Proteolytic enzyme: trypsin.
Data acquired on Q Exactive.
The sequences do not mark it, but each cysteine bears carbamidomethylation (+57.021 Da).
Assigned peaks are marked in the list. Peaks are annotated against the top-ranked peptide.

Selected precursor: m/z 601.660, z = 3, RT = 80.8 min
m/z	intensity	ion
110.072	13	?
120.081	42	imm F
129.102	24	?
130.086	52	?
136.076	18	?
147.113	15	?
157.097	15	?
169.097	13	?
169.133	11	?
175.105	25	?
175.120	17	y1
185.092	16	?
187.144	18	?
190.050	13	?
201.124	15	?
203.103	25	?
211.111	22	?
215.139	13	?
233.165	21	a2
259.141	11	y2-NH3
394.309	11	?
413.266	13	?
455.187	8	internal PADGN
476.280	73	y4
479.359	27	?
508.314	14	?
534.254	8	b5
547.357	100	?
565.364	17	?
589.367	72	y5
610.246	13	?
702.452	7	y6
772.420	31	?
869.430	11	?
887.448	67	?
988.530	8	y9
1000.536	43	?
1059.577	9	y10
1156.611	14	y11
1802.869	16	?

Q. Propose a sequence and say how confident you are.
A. IFGDTIPADGNLISLTR (confidence 0.99)
Probable second peptide in the scan: TTIDTYFTIK (2+), giving y1 147.113, b2 203.103, y4 508.314, y6 772.420, y7 887.448, y8 1000.536